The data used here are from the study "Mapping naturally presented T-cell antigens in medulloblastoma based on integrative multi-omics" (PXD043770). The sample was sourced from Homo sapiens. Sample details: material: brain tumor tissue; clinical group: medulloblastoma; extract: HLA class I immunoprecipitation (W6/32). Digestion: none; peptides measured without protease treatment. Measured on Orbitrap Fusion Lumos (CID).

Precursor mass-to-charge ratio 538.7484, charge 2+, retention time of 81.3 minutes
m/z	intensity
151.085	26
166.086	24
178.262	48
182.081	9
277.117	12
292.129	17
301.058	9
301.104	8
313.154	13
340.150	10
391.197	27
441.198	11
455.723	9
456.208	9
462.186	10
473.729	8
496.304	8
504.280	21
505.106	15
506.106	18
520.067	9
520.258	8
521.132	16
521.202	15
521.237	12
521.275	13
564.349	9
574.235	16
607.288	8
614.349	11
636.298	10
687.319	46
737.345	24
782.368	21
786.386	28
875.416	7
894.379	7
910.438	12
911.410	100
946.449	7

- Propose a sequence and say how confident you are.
  [-17.0265]-QEVTNNLEF
Confidence: confident, 99%

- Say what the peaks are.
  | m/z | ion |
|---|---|
| 166.086 | y1 |
| 277.117 | y2-18 |
| 340.150 | b3 |
| 441.198 | b4 |
| 636.298 | y5 |
| 737.345 | y6 |
| 782.368 | b7 |
| 894.379 | b8-17 |
| 911.410 | b8 |

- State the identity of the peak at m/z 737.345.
  You are looking at y6 at m/z 737.345, which corresponds to the last 6 residues (TNNLEF), charge 1+.

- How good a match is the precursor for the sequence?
  Expected m/z 538.7484; deviation 0.0 ppm.